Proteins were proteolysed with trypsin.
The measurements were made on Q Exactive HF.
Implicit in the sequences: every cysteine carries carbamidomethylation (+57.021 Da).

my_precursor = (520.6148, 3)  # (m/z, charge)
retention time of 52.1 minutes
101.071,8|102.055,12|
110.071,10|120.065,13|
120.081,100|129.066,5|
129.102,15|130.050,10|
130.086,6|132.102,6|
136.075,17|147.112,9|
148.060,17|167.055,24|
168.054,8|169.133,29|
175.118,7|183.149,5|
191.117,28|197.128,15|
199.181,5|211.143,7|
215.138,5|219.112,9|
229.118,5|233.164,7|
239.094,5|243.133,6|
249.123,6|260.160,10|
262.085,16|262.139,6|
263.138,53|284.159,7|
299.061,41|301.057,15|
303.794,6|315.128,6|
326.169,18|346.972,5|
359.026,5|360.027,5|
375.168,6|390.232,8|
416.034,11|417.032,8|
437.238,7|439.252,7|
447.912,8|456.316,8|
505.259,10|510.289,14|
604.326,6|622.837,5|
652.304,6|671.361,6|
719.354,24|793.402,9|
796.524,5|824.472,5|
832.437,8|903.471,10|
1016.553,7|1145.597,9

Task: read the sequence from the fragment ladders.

Precursor m/z 520.6148, charge 3+, neutral mass 1558.823 Da.

y-ion series, C-terminus onward, starting at 19.018 (water plus a proton):
y1 147.112: +128.094 = K
y2 262.139: +115.027 = D
y3 390.232: +128.093 = K
y4 505.259: +115.027 = D
y5 604.326: +99.067 = V
y6 719.354: +115.028 = D
y7 832.437: +113.083 = L/I
y8 903.471: +71.034 = A
y9 1016.553: +113.082 = L/I
y10 1145.597: +129.044 = E
Gap between the last y ion and the whole peptide (MH+): 414.23 = unidentified residues

Together the steps give [414.23]ELALDVDKDK, with each open stretch written as its mass. Read L as L or I.

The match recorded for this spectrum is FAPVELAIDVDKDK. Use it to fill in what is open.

The gap of 414.23 is FAPV, calculated 414.227.
Total: 1558.824 Da calculated, 1558.823 Da from the precursor.

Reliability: near certain, 99%
Matched peaks:
| m/z | ion |
|---|---|
| 120.081 | imm(F) |
| 191.117 | a2 |
| 719.354 | y6 |
| 326.169 | internal-PVE |
| 129.102 | y1-H2O |
| 510.289 | internal-PVELA |
| 102.055 | imm(E) |
| 903.471 | y8 |
| 505.259 | y4 |
| 1145.597 | y10 |
| 219.112 | b2 |
| 147.112 | y1 |
| 447.912 | y12 3+ |
| 390.232 | y3 |
| 832.437 | y7 |
| 439.252 | internal-PVEL |
| 1016.553 | y9 |
| 604.326 | y5 |
| 671.361 | y12 2+ |
| 130.086 | y1-NH3 |
| 262.139 | y2 |
| 622.837 | y11 2+ |